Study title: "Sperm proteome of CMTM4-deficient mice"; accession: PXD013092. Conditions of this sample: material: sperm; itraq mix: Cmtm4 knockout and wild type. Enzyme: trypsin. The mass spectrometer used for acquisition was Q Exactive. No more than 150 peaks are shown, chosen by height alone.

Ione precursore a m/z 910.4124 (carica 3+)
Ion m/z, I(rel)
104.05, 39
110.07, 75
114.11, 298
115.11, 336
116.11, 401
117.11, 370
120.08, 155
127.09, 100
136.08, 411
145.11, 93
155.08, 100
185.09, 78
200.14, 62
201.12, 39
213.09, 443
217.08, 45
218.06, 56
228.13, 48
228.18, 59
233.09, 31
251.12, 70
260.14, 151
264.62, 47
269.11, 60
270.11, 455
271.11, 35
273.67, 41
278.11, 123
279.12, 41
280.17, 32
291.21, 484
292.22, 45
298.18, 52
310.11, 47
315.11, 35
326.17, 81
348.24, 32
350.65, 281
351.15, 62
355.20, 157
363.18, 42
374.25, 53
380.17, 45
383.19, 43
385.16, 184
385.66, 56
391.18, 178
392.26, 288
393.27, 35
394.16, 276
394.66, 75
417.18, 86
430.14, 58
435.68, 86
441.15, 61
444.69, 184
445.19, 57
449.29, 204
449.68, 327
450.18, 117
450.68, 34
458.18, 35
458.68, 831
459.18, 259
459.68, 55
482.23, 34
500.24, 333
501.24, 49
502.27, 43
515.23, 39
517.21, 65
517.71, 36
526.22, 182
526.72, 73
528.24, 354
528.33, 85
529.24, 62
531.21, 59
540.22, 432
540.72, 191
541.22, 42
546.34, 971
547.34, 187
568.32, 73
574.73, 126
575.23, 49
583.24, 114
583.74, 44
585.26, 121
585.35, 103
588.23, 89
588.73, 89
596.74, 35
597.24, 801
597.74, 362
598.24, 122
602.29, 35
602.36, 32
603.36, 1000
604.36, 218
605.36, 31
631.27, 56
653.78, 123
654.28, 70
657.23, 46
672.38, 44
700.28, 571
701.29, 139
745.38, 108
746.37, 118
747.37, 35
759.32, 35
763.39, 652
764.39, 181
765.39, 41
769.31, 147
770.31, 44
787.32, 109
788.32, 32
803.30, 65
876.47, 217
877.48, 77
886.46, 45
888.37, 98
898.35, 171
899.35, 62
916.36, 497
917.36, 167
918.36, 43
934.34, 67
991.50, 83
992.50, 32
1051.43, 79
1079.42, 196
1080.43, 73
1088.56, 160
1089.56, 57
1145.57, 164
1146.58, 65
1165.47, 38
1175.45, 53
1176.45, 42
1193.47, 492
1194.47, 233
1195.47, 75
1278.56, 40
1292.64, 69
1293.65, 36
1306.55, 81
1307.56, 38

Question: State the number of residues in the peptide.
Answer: Number of residues: 22.

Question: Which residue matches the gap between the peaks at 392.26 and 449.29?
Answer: The peaks are 57.03 apart, matching glycine (G) with residue mass 57.02.

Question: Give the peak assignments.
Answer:
291.21  y1
392.26  y2
449.29  y3
546.34  y4
273.67  y4^2
603.36  y5
763.39  y6
876.47  y7
991.50  y8
1088.56  y9
1145.57  y10
1292.64  y11
260.14  b1
391.18  b2
528.24  b3
264.62  b3^2
585.26  b4
700.28  b5
350.65  b5^2
787.32  b6
394.16  b6^2
916.36  b7
458.68  b7^2
1079.42  b8
540.22  b8^2
1193.47  b9
597.24  b9^2
1306.55  b10
653.78  b10^2
374.25  y2-H2O
528.33  y4-H2O
585.35  y5-H2O
745.38  y6-H2O
746.37  y6-NH3
769.31  b6-H2O
385.16  b6-H2O^2
898.35  b7-H2O
449.68  b7-H2O^2
531.21  b8-H2O^2
1175.45  b9-H2O
588.23  b9-H2O^2
588.73  b9-NH3^2
363.18  a2
500.24  a3
759.32  a6
888.37  a7
1051.43  a8
1165.47  a9
1278.56  a10
127.09  int GP-CO
155.08  int GP
185.09  int PD-CO
200.14  int NI-CO
213.09  int PD
217.08  int SE
218.06  int C(cam)G
228.13  int NI
251.12  int MF-CO
269.11  int MH
270.11  int GPD
278.11  int YN
279.12  int MF
310.11  int HGD
315.11  int C(cam)GP
326.17  int PDI
383.19  int GPDI
417.18  int FGPD
441.15  int MHGD
104.05  Imm-M
110.07  Imm-H
120.08  Imm-F
136.08  Imm-Y
145.11  cleaved tag
114.11  reporter
115.11  reporter
116.11  reporter
117.11  reporter
271.11  int GPD+i
292.22  y1+i
351.15  b5^2+i
385.66  b6-H2O^2+i
393.27  y2+i
394.66  b6^2+i
450.18  b7-H2O^2+i
450.68  b7-H2O^2+2i
459.18  b7^2+i
459.68  b7^2+2i
501.24  a3+i
529.24  b3+i
540.72  b8^2+i
541.22  b8^2+2i
547.34  y4+i
597.74  b9^2+i
598.24  b9^2+2i
604.36  y5+i
605.36  y5+2i
654.28  b10^2+i
701.29  b5+i
747.37  y6-NH3+i
764.39  y6+i
765.39  y6+2i
770.31  b6-H2O+i
788.32  b6+i
877.48  y7+i
899.35  b7-H2O+i
917.36  b7+i
918.36  b7+2i
992.50  y8+i
1080.43  b8+i
1089.56  y9+i
1146.58  y10+i
1176.45  b9-H2O+i
1194.47  b9+i
1195.47  b9+2i
1293.65  y11+i
1307.56  b10+i

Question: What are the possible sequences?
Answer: (itraq4)-DMHGDSEYNIMFGPDIC(cam)GPGTK(itraq4)
Assignment confidence: 0.99
Other possibilities: nothing close

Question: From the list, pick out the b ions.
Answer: b1, b2, b3, b4, b5, b6, b7, b8, b9 and b10.

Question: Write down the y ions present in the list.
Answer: y1, y2, y3, y4, y5, y6, y7, y8, y9, y10 and y11.

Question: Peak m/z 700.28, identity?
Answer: The ion b5 accounts for m/z 700.28: the first 5 residues (DMHGD), charge 1+.

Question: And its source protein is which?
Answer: Calreticulin (Calr, P14211), residues 121 to 142.